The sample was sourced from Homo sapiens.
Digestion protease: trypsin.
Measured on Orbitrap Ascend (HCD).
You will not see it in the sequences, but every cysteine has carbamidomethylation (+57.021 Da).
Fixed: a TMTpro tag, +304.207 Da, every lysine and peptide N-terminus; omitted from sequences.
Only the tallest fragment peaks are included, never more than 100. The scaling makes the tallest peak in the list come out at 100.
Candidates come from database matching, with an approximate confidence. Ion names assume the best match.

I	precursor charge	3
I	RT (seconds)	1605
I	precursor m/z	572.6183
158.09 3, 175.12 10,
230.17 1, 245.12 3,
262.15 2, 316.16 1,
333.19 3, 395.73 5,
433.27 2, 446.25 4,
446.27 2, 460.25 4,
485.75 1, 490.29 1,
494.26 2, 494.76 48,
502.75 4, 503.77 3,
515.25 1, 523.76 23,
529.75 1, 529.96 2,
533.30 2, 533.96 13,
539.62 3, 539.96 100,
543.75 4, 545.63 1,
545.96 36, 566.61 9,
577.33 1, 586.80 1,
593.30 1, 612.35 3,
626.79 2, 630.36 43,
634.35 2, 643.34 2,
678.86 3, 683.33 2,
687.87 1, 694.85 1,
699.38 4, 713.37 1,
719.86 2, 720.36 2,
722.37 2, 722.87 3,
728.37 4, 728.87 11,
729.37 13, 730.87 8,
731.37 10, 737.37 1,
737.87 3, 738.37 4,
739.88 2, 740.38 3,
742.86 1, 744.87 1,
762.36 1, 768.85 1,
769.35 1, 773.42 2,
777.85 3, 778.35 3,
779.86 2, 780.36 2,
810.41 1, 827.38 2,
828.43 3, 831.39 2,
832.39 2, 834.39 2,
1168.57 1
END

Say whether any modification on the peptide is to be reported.
Yes. Present: phosphorylation on S7.

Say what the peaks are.
175.12 y1; 262.15 y2; 333.19 y3; 446.27 y4; 533.30 y5; 630.36 y6; 433.27 b1; 490.29 b2; 577.33 b3; 634.35 b4; 395.73 b5^2; 460.25 b6^2; 543.75 b7^2; 158.09 y1-17; 245.12 y2-17; 316.16 y3-17; 612.35 y6-18; 699.38 y7-98; 828.43 y8-98; 593.30 y12-98^2; 773.42 b5-17; 494.76 b7-98^2; 586.80 b9-98^2; 626.79 b9-18^2; 643.34 b10-98^2; 683.33 b10-18^2; 678.86 b11-98^2; 722.37 b12-98^2; 762.36 b12-18^2; 539.96 p-98^3; 566.61 p-18^3

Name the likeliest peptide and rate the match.
QGSGRES(ph)PSLASR
Match confidence: near certain, 99%
Competing matches: none

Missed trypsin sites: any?
After R5; 1 in total.